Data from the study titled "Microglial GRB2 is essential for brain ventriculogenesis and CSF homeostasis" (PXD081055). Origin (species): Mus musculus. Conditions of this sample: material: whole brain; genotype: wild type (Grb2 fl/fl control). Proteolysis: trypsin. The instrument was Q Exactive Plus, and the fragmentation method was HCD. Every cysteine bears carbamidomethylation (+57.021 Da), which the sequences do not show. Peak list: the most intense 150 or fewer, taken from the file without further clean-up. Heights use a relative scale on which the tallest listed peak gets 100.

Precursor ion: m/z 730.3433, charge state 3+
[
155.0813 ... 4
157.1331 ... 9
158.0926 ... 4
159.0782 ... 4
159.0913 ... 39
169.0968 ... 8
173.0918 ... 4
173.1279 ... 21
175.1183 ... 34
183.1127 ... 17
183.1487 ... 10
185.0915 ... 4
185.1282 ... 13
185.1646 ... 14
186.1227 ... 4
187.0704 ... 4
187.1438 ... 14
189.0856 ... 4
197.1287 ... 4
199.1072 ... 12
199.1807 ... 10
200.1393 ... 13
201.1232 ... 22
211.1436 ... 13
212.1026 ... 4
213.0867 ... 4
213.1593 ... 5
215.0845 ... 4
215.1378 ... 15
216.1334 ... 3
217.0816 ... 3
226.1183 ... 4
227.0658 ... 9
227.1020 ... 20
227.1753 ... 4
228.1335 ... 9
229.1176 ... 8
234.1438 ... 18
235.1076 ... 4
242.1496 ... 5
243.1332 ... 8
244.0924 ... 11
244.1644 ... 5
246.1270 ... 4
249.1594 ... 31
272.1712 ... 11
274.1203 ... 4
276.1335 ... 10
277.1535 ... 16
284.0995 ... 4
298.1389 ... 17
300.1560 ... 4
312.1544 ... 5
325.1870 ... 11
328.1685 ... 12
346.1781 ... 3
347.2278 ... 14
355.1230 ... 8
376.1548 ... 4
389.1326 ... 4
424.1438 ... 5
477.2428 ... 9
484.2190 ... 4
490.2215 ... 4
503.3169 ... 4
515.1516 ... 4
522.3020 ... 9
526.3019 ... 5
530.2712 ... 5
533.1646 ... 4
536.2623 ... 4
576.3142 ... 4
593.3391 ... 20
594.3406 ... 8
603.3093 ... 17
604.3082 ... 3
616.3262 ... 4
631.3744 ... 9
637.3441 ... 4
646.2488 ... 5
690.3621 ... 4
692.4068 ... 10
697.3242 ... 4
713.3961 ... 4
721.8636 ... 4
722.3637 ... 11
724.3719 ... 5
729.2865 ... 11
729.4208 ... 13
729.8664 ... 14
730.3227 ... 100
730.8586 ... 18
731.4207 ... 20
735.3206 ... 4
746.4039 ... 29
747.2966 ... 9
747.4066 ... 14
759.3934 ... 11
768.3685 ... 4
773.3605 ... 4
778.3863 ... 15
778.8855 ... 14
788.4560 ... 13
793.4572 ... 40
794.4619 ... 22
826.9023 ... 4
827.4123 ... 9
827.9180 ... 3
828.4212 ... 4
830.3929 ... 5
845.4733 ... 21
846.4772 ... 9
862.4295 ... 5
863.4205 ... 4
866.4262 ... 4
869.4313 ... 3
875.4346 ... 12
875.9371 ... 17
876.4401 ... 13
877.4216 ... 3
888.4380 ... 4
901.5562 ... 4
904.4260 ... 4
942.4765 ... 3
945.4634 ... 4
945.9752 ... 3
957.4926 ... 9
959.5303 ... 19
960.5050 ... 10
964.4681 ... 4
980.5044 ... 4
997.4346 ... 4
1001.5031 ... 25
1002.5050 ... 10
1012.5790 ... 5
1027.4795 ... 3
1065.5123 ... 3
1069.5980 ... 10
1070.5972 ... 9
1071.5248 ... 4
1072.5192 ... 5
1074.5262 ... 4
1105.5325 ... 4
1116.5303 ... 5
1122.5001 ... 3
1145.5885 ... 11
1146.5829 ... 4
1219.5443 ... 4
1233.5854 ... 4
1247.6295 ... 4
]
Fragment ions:
y2 +SK: 234.14
y3 +I: 347.23
y5 +GV: 503.32
y6 +Q: 631.37
y7 +D: 746.40
y8 +V: 845.47
y10 +WN: 1145.59
y13 2+ +PEA: 721.86
b4: 533.16
b5 +L: 646.25
b6 +T: 747.30
y2-H2O: 216.13
y4-NH3 2+: 215.14
y9-NH3: 942.48
y17-NH3 2+: 964.47
b2-H2O: 227.07
b3-H2O: 355.12
b4-H2O: 515.15
a2: 217.08
int PEA: 298.14
int PEAW: 484.22
int PEAWNV: 697.32
imm W: 159.09
y7 isotope: 747.41
y8 isotope: 846.48
y10 isotope: 1146.58
Peptide: EDQCLTPEAWNVDQGVISK (secure, 99%)
Chemical formula: C93H145N25O34S; Theoretical neutral mass: 2188.0106 Da; Backbone bonds with an ion: 10 of 18; Precursor neutral mass: 2188.008 Da; Order not fixed by the main ion series: E1-C4, P7-A9, W10-N11, G15-V16, S18-K19